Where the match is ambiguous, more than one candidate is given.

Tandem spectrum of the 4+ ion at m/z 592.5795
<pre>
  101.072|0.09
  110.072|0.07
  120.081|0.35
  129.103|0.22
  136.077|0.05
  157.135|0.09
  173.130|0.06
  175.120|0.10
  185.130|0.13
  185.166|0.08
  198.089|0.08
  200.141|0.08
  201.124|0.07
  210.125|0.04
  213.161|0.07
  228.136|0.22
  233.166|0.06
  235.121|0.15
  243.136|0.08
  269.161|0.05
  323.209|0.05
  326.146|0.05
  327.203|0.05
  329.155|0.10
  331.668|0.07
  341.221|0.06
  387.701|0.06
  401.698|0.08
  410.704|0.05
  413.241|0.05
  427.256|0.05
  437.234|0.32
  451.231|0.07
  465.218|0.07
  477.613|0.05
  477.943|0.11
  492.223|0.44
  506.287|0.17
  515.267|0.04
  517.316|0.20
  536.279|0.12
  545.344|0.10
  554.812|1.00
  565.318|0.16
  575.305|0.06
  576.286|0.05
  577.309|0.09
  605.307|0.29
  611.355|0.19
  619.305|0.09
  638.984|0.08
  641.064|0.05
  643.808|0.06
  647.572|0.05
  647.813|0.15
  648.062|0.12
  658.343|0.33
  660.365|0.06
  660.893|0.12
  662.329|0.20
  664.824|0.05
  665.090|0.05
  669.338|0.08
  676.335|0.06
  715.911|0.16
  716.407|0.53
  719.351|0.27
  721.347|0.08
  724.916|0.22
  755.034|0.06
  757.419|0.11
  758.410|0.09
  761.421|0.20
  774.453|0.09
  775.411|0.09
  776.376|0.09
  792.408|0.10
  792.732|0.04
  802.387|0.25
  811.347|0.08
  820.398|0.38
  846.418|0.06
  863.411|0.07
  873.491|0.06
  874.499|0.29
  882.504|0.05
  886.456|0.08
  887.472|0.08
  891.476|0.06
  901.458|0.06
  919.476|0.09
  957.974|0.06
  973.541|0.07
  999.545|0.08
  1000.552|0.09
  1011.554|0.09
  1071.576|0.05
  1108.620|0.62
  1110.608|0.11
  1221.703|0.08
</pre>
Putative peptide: RGDYLGGTVQVIPHITDEIKR (confidence 99%)
Modifications: none; Formula: C104H171N31O32; Cleavages seen: 16 of 20; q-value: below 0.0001; Neutral mass: 2366.289 Da; Residues the ladder does not order: R1-D3, E18-K20
Interpreted peaks: imm(Q) 101.072; imm(H) 110.072; imm(Y) 136.077; TV-CO internal 173.130; y_1+ 175.120; VI-CO internal 185.166; y_3-NH3++ 200.141; TV internal 201.124; VI internal 213.161; VQ internal 228.136; PH internal 235.121; EI internal 243.136; VQV internal 327.203; b_3+ 329.155; b_6++ 331.668; QVI internal 341.221; b_8-H2O++ 401.698; b_8++ 410.704; b_9-H2O++ 451.231; b_4+ 492.223; y_8++ 506.287; b_10-H2O++ 515.267; y_4+ 545.344; y_9++ 554.812; a_5+ 577.309; b_5+ 605.307; y_10++ 611.355; y_5+ 660.365; y_11++ 660.893; b_6+ 662.329; y_12-H2O++ 715.911; y_12-NH3++ 716.407; b_7+ 719.351; y_12++ 724.916; y_6+ 761.421; y_13++ 774.453; a_8+ 792.408; b_8-H2O+ 802.387; b_8+ 820.398; y_16-NH3++ 873.491; y_7+ 874.499; a_9+ 891.476; b_9-H2O+ 901.458; b_9+ 919.476; y_8+ 1011.554; y_9+ 1108.620; y_10+ 1221.703
Apparently also in the isolation window: IALEVPGVEEK/2 at m/z 592.34, with b_2+ 185.130; b_4+ 427.256; y_6+ 658.343; y_7+ 757.419; y_8+ 886.456; y_9+ 999.545

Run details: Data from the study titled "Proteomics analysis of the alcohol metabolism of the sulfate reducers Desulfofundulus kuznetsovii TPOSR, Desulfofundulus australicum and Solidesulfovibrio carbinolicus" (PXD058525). Conditions of this sample: material: cells; genotype: wild type; treatment: electron donor: ethanol; dose: 20 mM; medium: sulfate basal medium with cobalt and vitamin B12; time: mid-exponential phase. For digestion, trypsin was used. How were the spectra acquired? On Orbitrap Exploris 480, using HCD.